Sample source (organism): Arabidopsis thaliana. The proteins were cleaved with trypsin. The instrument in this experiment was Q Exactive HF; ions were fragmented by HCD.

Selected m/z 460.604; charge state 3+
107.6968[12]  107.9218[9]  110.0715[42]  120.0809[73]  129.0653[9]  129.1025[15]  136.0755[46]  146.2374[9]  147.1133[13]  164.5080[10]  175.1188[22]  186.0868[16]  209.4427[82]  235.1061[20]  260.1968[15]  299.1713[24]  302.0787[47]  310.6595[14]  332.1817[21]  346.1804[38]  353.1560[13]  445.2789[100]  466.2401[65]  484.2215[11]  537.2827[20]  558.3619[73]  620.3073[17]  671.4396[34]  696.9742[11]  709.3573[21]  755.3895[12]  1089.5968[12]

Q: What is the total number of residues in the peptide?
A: 13 amino acid residues.

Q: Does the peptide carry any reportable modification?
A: Modifications to report: none.

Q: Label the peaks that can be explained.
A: 110.0715: Imm-H, 129.1025: y1-H2O, 147.1133: y1, 186.0868: internal GQ, 260.1968: y2, 299.1713: internal NIA, 310.6595: b6-H2O++, 346.1804: b7-H2O++, 353.1560: b3, 445.2789: y4, 466.2401: b4, 537.2827: b5, 558.3619: y5, 620.3073: b6-H2O, 671.4396: y6, 709.3573: b7

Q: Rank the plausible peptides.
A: HTNIATALLGQIK
Chance of being right: 0.99

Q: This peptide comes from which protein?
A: SEC1 family transport protein SLY1 (SLY1, Q9SL48), residues 372 to 384 (shared; other genes: 2).

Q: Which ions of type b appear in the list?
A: b3, b4, b5 and b7.

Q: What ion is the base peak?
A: At m/z 445.2789: y4, corresponding to the last 4 residues (GQIK), charge 1+.

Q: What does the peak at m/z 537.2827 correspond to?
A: mz=537.2827; ion=b5; description=the first 5 residues (HTNIA), charge 1+